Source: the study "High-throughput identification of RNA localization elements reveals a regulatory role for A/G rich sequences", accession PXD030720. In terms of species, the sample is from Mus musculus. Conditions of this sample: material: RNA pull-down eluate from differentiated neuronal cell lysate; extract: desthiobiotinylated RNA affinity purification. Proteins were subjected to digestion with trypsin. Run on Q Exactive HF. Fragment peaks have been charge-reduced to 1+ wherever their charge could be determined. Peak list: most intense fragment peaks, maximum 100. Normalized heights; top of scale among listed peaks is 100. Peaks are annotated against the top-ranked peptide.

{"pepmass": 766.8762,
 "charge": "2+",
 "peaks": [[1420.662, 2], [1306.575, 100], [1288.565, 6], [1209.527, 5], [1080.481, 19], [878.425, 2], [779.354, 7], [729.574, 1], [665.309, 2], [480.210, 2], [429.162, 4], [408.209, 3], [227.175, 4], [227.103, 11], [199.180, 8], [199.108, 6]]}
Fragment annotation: y12 at 1306.575, y10 at 1080.481, internal PE at 227.103, a2 at 199.180, y7 at 779.354, internal PE-CO at 199.108, y12-H2O at 1288.565, y11 at 1209.527, b2 at 227.175, internal PESD at 429.162, y4 at 408.209, y8 at 878.425, y6 at 665.309
Suggested sequence: LLPESDVNEQSSSK
Estimated confidence: very high, 99%
Mods: none | Share of listed intensity explained: 98% | Backbone bonds with an ion: 7 of 13 | Species: Mus musculus | Precursor neutral mass: 1531.738 Da | Specificity: one end was not made by the enzyme | Residues whose order the peaks leave open: S5-D6, E9-Q10, S11-K14